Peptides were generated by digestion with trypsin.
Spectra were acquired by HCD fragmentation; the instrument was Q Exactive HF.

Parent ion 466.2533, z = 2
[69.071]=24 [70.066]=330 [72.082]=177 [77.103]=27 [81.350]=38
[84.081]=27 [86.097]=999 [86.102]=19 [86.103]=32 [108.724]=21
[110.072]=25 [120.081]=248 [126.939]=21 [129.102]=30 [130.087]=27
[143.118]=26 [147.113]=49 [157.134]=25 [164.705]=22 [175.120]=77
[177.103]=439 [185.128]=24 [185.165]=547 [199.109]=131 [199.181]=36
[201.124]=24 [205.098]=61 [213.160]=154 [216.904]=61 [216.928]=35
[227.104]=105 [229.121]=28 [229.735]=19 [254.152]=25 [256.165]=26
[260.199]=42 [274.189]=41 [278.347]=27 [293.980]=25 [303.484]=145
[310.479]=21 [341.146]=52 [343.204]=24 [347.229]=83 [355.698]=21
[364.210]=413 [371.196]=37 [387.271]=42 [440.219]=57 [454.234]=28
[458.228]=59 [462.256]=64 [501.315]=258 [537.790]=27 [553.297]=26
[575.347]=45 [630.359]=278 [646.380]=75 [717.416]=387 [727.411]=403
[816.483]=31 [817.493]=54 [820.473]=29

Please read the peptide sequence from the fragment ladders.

Precursor m/z 466.2533 at 2+ works out to 930.492 Da neutral mass.

Starting from water plus a proton (19.018), the y series reads from the C-terminus:
y1 175.120: +156.102 = R
y2 274.189: +99.069 = V
y3 387.271: +113.082 = L/I
y4 501.315: +114.044 = N
y5 630.359: +129.044 = E
y6 727.411: +97.052 = P
Difference between MH+ and the last y ion: 204.09 = a gap (could be F + G, in either order)

These steps get as far as {204.09}PENLVR, leaving the gaps open. L is written for L/I.

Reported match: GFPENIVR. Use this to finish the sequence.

Gap 204.09 -> GF (204.090)
Total: 930.492 Da calculated, 930.492 Da from the precursor.

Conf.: 0.99
What each peak is: 70.066 P immonium | 72.082 V immonium | 86.097 L/I immonium | 120.081 F immonium | 175.120 y1 | 177.103 a2 | 199.109 int. PE-CO | 205.098 b2 | 227.104 int. PE | 274.189 y2 | 341.146 int. PEN | 355.698 y6-NH3^2 | 364.210 y6^2 | 387.271 y3 | 454.234 int. PENI | 501.315 y4 | 553.297 int. PENIV | 630.359 y5 | 727.411 y6
Likely also present: IVAALDSIK (2+, m/z 465.29): 147.113 y1 | 213.160 b2 | 260.199 y2 | 347.229 y3 | 462.256 y4 | 646.380 y6 | 717.416 y7 | 816.483 y8